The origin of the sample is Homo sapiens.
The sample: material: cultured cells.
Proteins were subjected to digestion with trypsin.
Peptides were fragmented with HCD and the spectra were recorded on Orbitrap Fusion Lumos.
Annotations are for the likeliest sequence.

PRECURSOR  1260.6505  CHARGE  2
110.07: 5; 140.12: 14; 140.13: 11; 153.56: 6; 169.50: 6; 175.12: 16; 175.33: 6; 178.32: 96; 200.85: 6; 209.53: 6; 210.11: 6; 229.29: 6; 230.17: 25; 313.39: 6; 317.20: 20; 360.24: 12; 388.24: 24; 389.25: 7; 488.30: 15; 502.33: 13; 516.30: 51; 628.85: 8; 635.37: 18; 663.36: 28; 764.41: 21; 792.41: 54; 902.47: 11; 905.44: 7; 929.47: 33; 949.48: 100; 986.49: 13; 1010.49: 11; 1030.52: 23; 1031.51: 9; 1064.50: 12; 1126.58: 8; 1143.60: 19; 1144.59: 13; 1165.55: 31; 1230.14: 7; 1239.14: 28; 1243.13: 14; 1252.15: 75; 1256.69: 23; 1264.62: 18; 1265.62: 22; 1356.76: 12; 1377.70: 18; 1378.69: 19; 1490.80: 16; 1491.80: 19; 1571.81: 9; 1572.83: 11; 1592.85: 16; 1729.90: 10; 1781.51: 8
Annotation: y1 = 175.12; y3 = 389.25; y4 = 502.33; y8 = 949.48; y9 = 1064.50; y10 = 1165.55; y11 = 1264.62; y12 = 1377.70; y13 = 1490.80; b1 = 317.20; b2 = 388.24; b3 = 516.30; b4 = 663.36; b5 = 792.41; b6 = 929.47; b7 = 1030.52; b8 = 1143.60; b9 = 1256.69; b12 = 1571.81; b14 = 1729.90; b8-NH3 = 1126.58; a2 = 360.24; a3 = 488.30; a4 = 635.37; a5 = 764.41; parent-NH3++ = 1252.15; imm H = 110.07; intact tag = 230.17; y11 M+1 = 1265.62; y12 M+1 = 1378.69; y13 M+1 = 1491.80; b12 M+1 = 1572.83
Best hit: [+229.1629]-SAQFEHTLLVTDTGC[+57.0215]EILTR
Estimated confidence: almost certain
Also possible: none
Modifications: a TMT 6/10/11-plex tag on the N-terminus and carbamidomethylation on C15 | Molecular formula: C106[13C]4H179N28[15N]O36S | Mass error: -1.1 ppm | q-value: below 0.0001 | Taxon: Homo sapiens | Observed mass: 2519.286 Da